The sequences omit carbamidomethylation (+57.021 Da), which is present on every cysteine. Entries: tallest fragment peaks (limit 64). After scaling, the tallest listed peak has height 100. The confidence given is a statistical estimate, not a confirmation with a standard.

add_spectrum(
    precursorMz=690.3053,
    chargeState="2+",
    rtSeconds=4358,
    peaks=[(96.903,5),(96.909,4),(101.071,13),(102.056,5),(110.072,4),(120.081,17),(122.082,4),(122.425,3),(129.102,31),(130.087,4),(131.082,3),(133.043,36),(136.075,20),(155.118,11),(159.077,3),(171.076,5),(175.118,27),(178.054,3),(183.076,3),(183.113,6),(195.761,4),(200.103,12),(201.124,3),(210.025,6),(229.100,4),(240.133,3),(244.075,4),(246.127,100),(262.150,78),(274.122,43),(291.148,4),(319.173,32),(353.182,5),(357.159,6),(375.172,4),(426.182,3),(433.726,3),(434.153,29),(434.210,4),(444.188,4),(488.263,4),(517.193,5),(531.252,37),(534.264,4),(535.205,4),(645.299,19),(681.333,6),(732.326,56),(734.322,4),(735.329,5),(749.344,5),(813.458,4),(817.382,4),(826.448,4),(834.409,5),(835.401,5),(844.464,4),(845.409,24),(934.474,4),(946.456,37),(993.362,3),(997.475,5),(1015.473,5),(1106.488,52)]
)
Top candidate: CLCTLSNPDSGR
Estimated confidence: 99%
PTMs: only the fixed ones; Elemental formula: C53H90N18O21S2; Calculated monoisotopic mass: 1378.5969 Da; Precursor error: -0.6 ppm; Share of listed intensity explained: 60%; Backbone bonds with an ion: 8 of 11; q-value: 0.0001; Residues the ladder does not order: C1-L2, P8-D9, S10-G11
Fragment ions:
ion	m/z
y1 +R	175.118
y3 +SG	319.173
y5 +PD	531.252
y6 +N	645.299
y7 +S	732.326
y8 +L	845.409
y9 +T	946.456
y10 +C	1106.488
b2 +CL	274.122
b3 +C	434.153
b4 +T	535.205
b4-H2O	517.193
a1	133.043
a2	246.127
internal-LS-H2O	183.113
internal-LS	201.124
internal-LCT-H2O	357.159
internal-LCT	375.172

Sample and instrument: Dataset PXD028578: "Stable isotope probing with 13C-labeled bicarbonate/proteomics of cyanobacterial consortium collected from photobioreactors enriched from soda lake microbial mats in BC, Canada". Recorded for this sample: organism: cyanobacterial consortium (Candidatus Phormidium alkaliphilum with heterotrophic bacteria); material: cell pellet; treatment: 13C-bicarbonate (2% 13C); setting: stirred photobioreactor, 16:8 h light:dark. Protease: trypsin. Mass spectrometer: Q Exactive. Fragmentation method: HCD.